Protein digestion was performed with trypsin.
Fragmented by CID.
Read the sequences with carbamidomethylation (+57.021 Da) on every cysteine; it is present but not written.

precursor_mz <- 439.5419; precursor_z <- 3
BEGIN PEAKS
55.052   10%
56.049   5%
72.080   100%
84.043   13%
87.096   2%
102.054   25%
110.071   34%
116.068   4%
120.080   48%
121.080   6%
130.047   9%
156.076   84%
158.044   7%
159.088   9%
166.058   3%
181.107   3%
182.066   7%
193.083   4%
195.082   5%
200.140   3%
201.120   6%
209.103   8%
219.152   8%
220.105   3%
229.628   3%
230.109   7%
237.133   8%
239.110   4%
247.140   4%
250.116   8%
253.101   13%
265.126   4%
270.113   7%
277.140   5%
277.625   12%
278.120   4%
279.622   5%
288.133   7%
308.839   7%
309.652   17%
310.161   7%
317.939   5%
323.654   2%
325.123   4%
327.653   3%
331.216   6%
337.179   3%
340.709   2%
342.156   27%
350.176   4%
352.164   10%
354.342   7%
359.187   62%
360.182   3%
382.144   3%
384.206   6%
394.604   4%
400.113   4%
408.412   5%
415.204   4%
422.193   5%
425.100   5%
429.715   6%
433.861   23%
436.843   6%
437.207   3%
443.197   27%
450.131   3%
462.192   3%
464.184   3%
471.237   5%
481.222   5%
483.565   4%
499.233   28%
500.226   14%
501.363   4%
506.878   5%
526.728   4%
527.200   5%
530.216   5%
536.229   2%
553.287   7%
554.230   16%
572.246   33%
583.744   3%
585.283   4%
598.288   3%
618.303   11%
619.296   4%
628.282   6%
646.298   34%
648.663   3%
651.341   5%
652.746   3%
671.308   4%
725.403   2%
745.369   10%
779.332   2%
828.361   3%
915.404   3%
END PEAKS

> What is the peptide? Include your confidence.
FVHDFVETWH 99%

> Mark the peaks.
72.080,Imm-V
84.043,Imm-E-H2O
102.054,Imm-E
110.071,Imm-H
120.080,Imm-F
156.076,y1
219.152,a2
237.133,int VH
247.140,b2
250.116,b4²⁺
277.625,y4-H2O²⁺
288.133,int TW
323.654,b5²⁺
342.156,y2
352.164,int VHD
384.206,b3
433.861,precursor-NH3³⁺
443.197,y3
471.237,a4
481.222,b4-H2O
499.233,b4
526.728,y8-H2O²⁺
554.230,y4-H2O
572.246,y4
585.283,y9²⁺
618.303,a5
628.282,b5-H2O
646.298,b5
671.308,y5
745.369,b6
915.404,y7-H2O